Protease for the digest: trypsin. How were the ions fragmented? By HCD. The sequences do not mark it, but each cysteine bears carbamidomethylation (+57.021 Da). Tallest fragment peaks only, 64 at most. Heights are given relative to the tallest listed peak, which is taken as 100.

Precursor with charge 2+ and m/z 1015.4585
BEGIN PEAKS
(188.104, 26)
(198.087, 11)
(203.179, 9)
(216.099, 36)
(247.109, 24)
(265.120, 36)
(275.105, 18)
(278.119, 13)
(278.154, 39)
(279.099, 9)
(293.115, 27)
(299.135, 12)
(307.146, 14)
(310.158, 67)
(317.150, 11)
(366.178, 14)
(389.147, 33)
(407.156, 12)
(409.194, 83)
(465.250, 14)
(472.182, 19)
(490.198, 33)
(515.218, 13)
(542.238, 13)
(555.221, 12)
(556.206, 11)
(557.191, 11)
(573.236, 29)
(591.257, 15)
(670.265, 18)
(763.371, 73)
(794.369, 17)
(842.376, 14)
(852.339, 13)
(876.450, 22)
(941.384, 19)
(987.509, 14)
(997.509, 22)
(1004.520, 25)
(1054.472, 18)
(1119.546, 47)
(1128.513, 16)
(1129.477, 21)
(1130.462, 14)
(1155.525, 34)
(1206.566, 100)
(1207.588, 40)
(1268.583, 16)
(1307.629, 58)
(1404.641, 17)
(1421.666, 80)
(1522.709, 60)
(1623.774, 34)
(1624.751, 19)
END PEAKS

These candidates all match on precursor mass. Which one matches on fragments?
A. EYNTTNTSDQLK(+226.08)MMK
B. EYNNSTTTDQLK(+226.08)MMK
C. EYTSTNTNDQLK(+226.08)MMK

Candidate A.

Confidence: strong
Ion assignments:
- 278.154: y2
- 409.194: y3
- 763.371: y4
- 876.450: y5
- 1004.520: y6
- 1119.546: y7
- 1206.566: y8
- 1307.629: y9
- 1421.666: y10
- 1522.709: y11
- 1623.774: y12
- 293.115: b2
- 407.156: b3
- 1404.641: y10-NH3
- 275.105: b2-H2O
- 389.147: b3-H2O
- 490.198: b4-H2O
- 265.120: a2
- 188.104: internal NT-CO
- 198.087: internal NT-H2O
- 216.099: internal NT
- 299.135: internal NTT-H2O
- 317.150: internal NTT